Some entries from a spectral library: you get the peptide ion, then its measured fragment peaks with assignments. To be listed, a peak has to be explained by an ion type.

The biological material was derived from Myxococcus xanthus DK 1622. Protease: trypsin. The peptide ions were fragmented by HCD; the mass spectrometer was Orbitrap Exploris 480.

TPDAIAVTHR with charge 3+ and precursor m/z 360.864
<peaks>
(413.225 100) "y3"
(583.330 69) "y5"
(327.182 60) "y9^3+"
(512.293 42) "y4"
(284.125 33) "int(PDA)"
(312.177 27) "y2"
(385.171 21) "b4"
(468.244 19) "int(PDAIA)"
(441.743 17) "y8^2+"
(569.298 16) "b6"
(696.420 16) "y6"
(882.478 13) "y8"
(397.208 13) "int(PDAI)"
(490.270 13) "y9^2+"
(767.454 12) "y7"
(498.255 11) "b5"
</peaks>
Conf.: 99%

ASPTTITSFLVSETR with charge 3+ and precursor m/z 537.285
<peaks>
(591.310 100) "y5"
(492.241 96) "y4"
(704.395 33) "y6"
(276.166 30) "y2"
(405.208 13) "y3"
(1039.545 12) "y9"
(282.146 10) "int(PTT-18)"
(938.494 9) "y8"
(888.448 9) "b9-18"
(741.381 6) "b8-18"
(553.297 6) "b6-18"
(300.156 6) "int(PTT)"
(261.160 6) "int(FL)"
(851.463 6) "y7"
(440.210 5) "b5-18"
(601.320 5) "int(PTTITS)"
(259.140 5) "y2-17"
</peaks>
Conf.: 99%

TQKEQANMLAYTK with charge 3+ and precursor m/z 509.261
<peaks>
(482.261 100) "y4"
(595.346 68) "y5"
(726.385 42) "y6"
(648.835 37) "y11^2+"
(411.226 35) "y3"
(840.428 24) "y7"
(704.354 20) "y12-17^2+"
(392.185 17) "b7-17^2+"
(686.347 16) "b6"
(800.390 15) "b7"
(640.324 11) "y11-17^2+"
(400.700 11) "b7^2+"
</peaks>
Conf.: 99%

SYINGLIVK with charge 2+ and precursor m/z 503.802
<peaks>
(756.498 100) "y7"
(643.414 67) "y6"
(251.103 47) "b2"
(285.156 21) "int(ING)"
(398.240 21) "int(INGL)"
(529.372 18) "y5"
(359.263 9) "y3"
(626.392 6) "y6-17"
(739.473 5) "y7-17"
(370.242 5) "y7-17^2+"
</peaks>
Conf.: 98%